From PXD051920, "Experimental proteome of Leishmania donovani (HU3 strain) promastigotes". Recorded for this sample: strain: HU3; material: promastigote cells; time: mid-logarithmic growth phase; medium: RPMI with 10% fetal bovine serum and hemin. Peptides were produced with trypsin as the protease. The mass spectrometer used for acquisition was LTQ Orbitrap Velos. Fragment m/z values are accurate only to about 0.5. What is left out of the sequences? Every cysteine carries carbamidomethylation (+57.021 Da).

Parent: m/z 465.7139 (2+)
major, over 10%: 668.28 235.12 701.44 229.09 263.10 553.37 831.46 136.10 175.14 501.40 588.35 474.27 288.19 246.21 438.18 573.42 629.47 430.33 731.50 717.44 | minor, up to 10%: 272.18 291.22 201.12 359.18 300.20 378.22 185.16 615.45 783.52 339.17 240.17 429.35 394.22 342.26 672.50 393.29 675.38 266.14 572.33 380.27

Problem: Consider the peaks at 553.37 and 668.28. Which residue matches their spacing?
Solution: The separation is 114.91, consistent with aspartate (D) at residue mass 115.03.

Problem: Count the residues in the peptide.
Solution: The peptide is 7 residues long.

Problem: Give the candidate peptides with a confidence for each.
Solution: VYDCFAR
Assignment confidence: high, 99%

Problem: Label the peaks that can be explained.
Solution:
y_1 175.14
y_2 246.21
y_3 393.29
y_4 553.37
y_5 668.28
y_6 831.46
b_2 263.10
b_3 378.22
y_2-NH3 229.09
a_2 235.12
Imm-Y 136.10

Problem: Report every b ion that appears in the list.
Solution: b2 and b3.

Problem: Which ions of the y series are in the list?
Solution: y1, y2, y3, y4, y5 and y6.

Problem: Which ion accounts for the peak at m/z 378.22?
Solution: m/z: 378.22 | Ion: b_3 | Description: the first 3 residues (VYD), charge 1+

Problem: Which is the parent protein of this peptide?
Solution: Eukaryotic translation initiation factor 3 subunit 7 (eIF-3) family protein (CGC20_6320, A0A504XAQ2), residues 301 to 307; the same sequence is also encoded elsewhere (other genes: 2).